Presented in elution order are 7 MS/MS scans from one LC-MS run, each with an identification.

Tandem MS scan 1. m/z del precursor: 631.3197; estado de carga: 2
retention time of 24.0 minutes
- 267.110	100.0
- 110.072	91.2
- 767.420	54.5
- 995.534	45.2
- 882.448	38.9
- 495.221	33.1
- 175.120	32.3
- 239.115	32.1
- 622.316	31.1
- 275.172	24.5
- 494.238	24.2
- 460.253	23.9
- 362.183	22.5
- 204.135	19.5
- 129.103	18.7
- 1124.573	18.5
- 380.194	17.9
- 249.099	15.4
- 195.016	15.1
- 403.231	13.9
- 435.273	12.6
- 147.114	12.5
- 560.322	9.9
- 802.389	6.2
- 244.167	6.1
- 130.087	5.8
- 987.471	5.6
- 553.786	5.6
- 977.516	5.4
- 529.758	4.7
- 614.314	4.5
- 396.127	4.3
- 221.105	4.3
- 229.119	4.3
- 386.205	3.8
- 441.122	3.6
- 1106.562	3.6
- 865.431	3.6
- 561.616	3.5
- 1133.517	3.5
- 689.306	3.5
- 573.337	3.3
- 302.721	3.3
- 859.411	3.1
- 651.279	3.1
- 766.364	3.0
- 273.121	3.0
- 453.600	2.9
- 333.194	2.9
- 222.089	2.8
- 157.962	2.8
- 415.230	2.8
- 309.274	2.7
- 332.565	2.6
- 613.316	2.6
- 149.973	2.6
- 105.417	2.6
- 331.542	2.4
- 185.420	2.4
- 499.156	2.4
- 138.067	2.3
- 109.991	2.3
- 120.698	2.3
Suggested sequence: HEIN[Deamidated]HGIGQAGK (0.98)
Identified fragments: 147.114 [y1], 204.135 [y2], 275.172 [y3], 403.231 [y4], 460.253 [y5], 573.337 [y6], 767.420 [y8], 882.448 [y9], 995.534 [y10], 1124.573 [y11], 267.110 [b2], 380.194 [b3], 495.221 [b4], 689.306 [b6], 802.389 [b7], 859.411 [b8], 987.471 [b9], 494.238 [b9²⁺], 529.758 [b10²⁺], 129.103 [y1-H2O], 130.087 [y1-NH3], 386.205 [y4-NH3], 1106.562 [y11-H2O], 553.786 [y11-H2O²⁺], 249.099 [b2-H2O], 362.183 [b3-H2O], 239.115 [a2], 622.316 [p-H2O²⁺], 229.119 [internal-IN[Deamidated]], 110.072 [imm. H]

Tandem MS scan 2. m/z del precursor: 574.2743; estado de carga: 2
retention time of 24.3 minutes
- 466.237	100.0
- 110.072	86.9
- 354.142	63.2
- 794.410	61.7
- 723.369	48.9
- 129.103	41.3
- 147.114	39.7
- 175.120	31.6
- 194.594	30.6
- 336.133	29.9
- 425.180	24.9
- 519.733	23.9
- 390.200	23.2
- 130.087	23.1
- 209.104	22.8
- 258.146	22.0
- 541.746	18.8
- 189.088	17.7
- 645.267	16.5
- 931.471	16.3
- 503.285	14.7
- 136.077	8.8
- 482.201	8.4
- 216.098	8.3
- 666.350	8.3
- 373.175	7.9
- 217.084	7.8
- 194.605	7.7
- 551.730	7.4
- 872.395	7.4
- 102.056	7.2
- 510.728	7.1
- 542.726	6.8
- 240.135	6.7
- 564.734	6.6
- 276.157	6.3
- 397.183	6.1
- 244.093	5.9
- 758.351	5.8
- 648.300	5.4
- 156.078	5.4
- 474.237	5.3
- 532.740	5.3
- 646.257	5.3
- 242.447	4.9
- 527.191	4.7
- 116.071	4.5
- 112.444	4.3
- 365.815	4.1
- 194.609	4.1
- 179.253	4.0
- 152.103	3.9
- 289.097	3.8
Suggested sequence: SEHAGYLNEK (0.99)
Identified fragments: 147.114 [y1], 276.157 [y2], 390.200 [y3], 503.285 [y4], 666.350 [y5], 723.369 [y6], 794.410 [y7], 931.471 [y8], 466.237 [y8²⁺], 217.084 [b2], 354.142 [b3], 425.180 [b4], 482.201 [b5], 645.267 [b6], 758.351 [b7], 872.395 [b8], 129.103 [y1-H2O], 130.087 [y1-NH3], 258.146 [y2-H2O], 373.175 [y3-NH3], 336.133 [b3-H2O], 189.088 [a2], 397.183 [a4], 209.104 [internal-HA], 216.098 [internal-NE-CO], 244.093 [internal-NE], 102.056 [imm. E], 110.072 [imm. H], 136.077 [imm. Y]

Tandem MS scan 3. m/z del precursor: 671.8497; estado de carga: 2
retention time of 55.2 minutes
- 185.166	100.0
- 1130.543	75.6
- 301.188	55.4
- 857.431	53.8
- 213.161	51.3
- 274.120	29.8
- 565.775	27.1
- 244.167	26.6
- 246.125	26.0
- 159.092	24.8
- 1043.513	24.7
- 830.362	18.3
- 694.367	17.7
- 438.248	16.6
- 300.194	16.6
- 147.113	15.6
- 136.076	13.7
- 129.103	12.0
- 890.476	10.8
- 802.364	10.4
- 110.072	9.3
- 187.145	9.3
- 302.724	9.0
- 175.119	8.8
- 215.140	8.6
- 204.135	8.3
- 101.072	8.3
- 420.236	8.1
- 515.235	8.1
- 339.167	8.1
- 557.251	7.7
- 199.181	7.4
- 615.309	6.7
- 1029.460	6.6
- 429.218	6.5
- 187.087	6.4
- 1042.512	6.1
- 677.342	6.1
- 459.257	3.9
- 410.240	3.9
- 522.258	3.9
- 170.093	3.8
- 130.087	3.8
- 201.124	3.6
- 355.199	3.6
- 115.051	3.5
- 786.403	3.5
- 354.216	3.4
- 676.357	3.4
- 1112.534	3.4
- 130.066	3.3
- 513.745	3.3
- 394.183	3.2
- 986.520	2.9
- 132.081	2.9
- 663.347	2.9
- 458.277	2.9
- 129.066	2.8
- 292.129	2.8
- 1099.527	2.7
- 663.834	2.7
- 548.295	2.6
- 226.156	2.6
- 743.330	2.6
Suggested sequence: LVSWYQQHPGK (0.99)
Identified fragments: 147.113 [y1], 204.135 [y2], 301.188 [y3], 438.248 [y4], 694.367 [y6], 857.431 [y7], 429.218 [y7²⁺], 1043.513 [y8], 522.258 [y8²⁺], 1130.543 [y9], 565.775 [y9²⁺], 615.309 [y10²⁺], 213.161 [b2], 300.194 [b3], 1042.512 [b8], 129.103 [y1-H2O], 130.087 [y1-NH3], 420.236 [y4-H2O], 677.342 [y6-NH3], 513.745 [y8-NH3²⁺], 1112.534 [y9-H2O], 185.166 [a2], 246.125 [internal-SW-CO], 274.120 [internal-SW], 292.129 [internal-YQ], 394.183 [internal-QQH], 557.251 [internal-YQQH], 101.072 [imm. Q], 110.072 [imm. H], 136.076 [imm. Y], 159.092 [imm. W]

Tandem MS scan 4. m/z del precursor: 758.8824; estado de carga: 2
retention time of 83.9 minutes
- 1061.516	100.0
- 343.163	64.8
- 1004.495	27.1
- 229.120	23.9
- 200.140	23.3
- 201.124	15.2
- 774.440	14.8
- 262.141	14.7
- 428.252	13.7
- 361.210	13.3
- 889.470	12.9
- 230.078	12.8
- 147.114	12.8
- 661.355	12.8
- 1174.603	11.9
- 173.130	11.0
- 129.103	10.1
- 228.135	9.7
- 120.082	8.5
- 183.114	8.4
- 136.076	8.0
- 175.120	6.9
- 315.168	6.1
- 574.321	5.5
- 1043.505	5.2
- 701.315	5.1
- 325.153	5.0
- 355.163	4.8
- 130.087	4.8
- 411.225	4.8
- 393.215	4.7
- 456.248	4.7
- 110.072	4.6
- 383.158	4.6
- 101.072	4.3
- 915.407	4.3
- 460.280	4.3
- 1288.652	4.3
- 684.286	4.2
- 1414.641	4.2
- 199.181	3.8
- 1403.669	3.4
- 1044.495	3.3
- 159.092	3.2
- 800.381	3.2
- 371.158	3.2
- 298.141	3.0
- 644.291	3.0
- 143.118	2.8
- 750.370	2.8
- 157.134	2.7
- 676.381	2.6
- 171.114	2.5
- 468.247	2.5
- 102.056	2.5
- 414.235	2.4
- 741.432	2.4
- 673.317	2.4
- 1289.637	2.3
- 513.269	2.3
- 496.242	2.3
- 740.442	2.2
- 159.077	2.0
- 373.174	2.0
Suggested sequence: LDNLGN[Deamidated]DLSNVVDK (0.99)
Identified fragments: 147.114 [y1], 262.141 [y2], 361.210 [y3], 460.280 [y4], 574.321 [y5], 661.355 [y6], 774.440 [y7], 889.470 [y8], 1004.495 [y9], 1061.516 [y10], 1174.603 [y11], 1288.652 [y12], 1403.669 [y13], 229.120 [b2], 343.163 [b3], 456.248 [b4], 513.269 [b5], 129.103 [y1-H2O], 130.087 [y1-NH3], 1043.505 [y10-H2O], 1044.495 [y10-NH3], 325.153 [b3-H2O], 496.242 [b5-NH3], 201.124 [a2], 315.168 [a3], 428.252 [a4], 750.370 [p-NH3²⁺], 143.118 [internal-LG-CO], 171.114 [internal-LG], 200.140 [internal-NL-CO], 228.135 [internal-NL], 230.078 [internal-DN], 414.235 [internal-LSNV]

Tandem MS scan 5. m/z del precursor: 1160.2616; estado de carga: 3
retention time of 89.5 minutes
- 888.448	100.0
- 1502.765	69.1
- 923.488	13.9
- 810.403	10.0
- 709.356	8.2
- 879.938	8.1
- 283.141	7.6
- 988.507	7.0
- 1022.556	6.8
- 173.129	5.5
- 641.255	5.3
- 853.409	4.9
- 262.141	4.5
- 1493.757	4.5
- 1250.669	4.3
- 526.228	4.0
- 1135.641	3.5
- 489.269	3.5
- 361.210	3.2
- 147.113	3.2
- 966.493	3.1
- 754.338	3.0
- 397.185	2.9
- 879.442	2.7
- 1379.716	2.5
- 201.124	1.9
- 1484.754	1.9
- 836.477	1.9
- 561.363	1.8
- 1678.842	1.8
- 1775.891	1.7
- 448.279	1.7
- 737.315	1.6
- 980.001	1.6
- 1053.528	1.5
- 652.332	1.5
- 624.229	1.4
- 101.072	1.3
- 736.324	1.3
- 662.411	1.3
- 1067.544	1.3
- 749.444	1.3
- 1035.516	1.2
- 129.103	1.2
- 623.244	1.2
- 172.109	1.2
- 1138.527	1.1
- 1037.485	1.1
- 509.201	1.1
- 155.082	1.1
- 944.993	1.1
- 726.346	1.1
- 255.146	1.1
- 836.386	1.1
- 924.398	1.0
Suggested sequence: [Acetyl]-GDNKYMHLKVFKSLPGQNEDLVLTGYQVDK (0.98)
Identified fragments: 147.113 [y1], 262.141 [y2], 361.210 [y3], 489.269 [y4], 652.332 [y5], 709.356 [y6], 810.403 [y7], 923.488 [y8], 1022.556 [y9], 1135.641 [y10], 1250.669 [y11], 1379.716 [y12], 1493.757 [y13], 1678.842 [y15], 1775.891 [y16], 888.448 [y16²⁺], 944.993 [y17²⁺], 988.507 [y18²⁺], 129.103 [y1-H2O], 879.442 [y16-H2O²⁺], 879.938 [y16-NH3²⁺], 980.001 [y18-NH3²⁺], 155.082 [internal-PG], 173.129 [internal-SL-CO], 201.124 [internal-SL], 283.141 [internal-PGQ], 397.185 [internal-PGQN], 526.228 [internal-PGQNE], 641.255 [internal-PGQNED], 101.072 [imm. Q]

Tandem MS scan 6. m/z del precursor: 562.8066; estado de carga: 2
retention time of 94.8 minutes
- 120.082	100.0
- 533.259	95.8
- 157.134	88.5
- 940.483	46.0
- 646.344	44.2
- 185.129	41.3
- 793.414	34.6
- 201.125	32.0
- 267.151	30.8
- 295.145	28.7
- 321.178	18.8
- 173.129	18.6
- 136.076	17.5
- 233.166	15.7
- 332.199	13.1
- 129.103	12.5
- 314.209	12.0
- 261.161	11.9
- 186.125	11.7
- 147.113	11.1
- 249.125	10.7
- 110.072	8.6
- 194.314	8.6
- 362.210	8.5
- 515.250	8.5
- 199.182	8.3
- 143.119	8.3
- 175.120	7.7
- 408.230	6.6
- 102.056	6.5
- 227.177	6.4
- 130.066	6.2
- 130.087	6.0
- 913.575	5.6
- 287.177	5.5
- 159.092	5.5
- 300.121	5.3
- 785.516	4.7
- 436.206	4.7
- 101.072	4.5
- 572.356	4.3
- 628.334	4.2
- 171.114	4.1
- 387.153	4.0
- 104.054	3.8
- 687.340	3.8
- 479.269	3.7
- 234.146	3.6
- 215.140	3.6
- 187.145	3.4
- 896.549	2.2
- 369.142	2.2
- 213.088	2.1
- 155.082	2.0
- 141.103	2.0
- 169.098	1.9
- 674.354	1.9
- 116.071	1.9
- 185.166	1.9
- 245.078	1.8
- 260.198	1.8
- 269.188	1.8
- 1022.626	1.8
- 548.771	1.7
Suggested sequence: AIFFLPDSSK (0.99)
Identified fragments: 147.113 [y1], 234.146 [y2], 321.178 [y3], 436.206 [y4], 533.259 [y5], 646.344 [y6], 793.414 [y7], 940.483 [y8], 185.129 [b2], 332.199 [b3], 479.269 [b4], 129.103 [y1-H2O], 130.087 [y1-NH3], 515.250 [y5-H2O], 628.334 [y6-H2O], 157.134 [a2], 213.088 [internal-PD], 233.166 [internal-IF-CO], 261.161 [internal-IF], 267.151 [internal-FF-CO], 295.145 [internal-FF], 300.121 [internal-PDS], 387.153 [internal-PDSS], 408.230 [internal-IFF], 120.082 [imm. F]

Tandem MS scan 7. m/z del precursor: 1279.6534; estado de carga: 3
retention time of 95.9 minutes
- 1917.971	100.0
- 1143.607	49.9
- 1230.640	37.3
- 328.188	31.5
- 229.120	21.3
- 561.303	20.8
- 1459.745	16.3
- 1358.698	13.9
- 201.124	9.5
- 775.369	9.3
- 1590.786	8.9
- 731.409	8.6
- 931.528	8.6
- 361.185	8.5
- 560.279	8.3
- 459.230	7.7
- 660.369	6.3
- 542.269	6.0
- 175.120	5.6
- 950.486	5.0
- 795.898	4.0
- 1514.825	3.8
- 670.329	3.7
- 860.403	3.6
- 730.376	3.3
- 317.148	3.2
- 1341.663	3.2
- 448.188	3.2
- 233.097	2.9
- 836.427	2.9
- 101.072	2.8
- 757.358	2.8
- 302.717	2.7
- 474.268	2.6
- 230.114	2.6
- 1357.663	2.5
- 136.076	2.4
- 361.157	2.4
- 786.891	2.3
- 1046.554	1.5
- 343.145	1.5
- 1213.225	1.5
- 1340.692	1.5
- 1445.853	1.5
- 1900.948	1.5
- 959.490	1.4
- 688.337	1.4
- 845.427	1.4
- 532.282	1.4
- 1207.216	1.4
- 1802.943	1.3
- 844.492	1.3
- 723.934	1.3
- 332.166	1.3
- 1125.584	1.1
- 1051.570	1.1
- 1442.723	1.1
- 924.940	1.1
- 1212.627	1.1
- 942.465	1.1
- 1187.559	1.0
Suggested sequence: [Acetyl]-QTQVFISLLLWISGAYGDIVMTQSPDSLAVSLGER (0.90)
Identified fragments: 175.120 [y1], 361.185 [y3], 474.268 [y4], 561.303 [y5], 660.369 [y6], 731.409 [y7], 844.492 [y8], 931.528 [y9], 1046.554 [y10], 1143.607 [y11], 1230.640 [y12], 1358.698 [y13], 1459.745 [y14], 730.376 [y14²⁺], 1590.786 [y15], 795.898 [y15²⁺], 845.427 [y16²⁺], 1802.943 [y17], 1917.971 [y18], 959.490 [y18²⁺], 1212.627 [y12-H2O], 1340.692 [y13-H2O], 1341.663 [y13-NH3], 1442.723 [y14-NH3], 786.891 [y15-H2O²⁺], 836.427 [y16-H2O²⁺], 1900.948 [y18-NH3], 950.486 [y18-H2O²⁺], 201.124 [internal-IS], 229.120 [internal-DI], 230.114 [internal-TQ], 233.097 [internal-MT], 317.148 [internal-TQS], 328.188 [internal-DIV], 332.166 [internal-VMT], 343.145 [internal-MTQ-H2O], 361.157 [internal-MTQ], 448.188 [internal-MTQS], 459.230 [internal-DIVM], 101.072 [imm. Q], 136.076 [imm. Y]

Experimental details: Biological source: Homo sapiens. Conditions of this sample: material: saliva; clinical group: healthy. Note that fragmentation was by HCD.